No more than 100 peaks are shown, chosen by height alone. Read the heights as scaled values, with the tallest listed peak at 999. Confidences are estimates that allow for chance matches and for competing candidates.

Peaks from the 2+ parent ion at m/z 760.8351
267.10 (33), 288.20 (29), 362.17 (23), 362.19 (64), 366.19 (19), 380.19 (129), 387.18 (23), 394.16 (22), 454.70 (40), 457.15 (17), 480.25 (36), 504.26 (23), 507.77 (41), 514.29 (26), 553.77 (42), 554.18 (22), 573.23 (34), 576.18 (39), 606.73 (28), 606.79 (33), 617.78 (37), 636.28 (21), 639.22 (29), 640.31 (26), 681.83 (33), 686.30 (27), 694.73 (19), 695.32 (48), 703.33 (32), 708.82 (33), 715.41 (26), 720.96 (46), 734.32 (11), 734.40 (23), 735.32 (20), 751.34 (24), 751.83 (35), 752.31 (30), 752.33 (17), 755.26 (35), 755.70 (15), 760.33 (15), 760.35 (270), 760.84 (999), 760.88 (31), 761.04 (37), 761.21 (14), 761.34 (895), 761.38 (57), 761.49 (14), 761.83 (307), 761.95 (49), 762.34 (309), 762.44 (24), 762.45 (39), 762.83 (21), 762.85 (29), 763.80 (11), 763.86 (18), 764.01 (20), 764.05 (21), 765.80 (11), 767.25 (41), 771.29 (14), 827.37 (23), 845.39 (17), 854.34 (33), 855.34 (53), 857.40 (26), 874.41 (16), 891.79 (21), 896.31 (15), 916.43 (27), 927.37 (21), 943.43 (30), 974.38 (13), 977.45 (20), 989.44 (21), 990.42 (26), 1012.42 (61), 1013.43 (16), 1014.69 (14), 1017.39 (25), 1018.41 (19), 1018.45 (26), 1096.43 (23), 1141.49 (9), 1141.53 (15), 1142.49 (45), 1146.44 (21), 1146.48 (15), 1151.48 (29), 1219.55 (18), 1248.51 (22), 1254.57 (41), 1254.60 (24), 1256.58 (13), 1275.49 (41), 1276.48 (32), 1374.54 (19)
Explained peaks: 504.26 y4; 827.37 y6 +C(cam)Y; 1012.42 y8 +AN; 1141.49 y9 +Q(deam); 1254.57 y10 +L; 267.10 b2 +HE; 380.19 b3 +L; 854.34 b7; 1017.39 b8 +Y; 1146.44 b9 +E; 1275.49 b10 +E; 1374.54 b11 +V; 362.19 b3-H2O; 751.83 prec-H2O 2+; 752.31 prec-NH3 2+; 760.84 prec 2+; 752.33 prec-H2O 2+ iso1; 1013.43 y8 iso1; 1276.48 b10 iso1
Matches:
* HELQ(deam)ANC(cam)YEEVK, 0.85
* HELQAN(deam)C(cam)YEEVK, 0.15
Same sequence; the site is what is uncertain.
PTMs: deamidation on Q4 and carbamidomethylation on C7; Chemical formula: C64H97N17O24S; Theoretical neutral mass: 1519.6613 Da; Mass error: -3.7 ppm; Explained intensity: 30%; Cleavages seen: 9 of 11; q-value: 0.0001; Source protein: Cofilin-1 (CFL1, P23528); Species: Homo sapiens; Measured neutral mass: 1519.656 Da; Residues whose order the peaks leave open: H1-E2, A5-N6

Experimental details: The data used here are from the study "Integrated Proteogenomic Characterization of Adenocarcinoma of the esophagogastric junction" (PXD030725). Sample organism: Homo sapiens. Conditions of this sample: material: esophagogastric junction tissue. Digestion protease: trypsin. MS used: autoflex.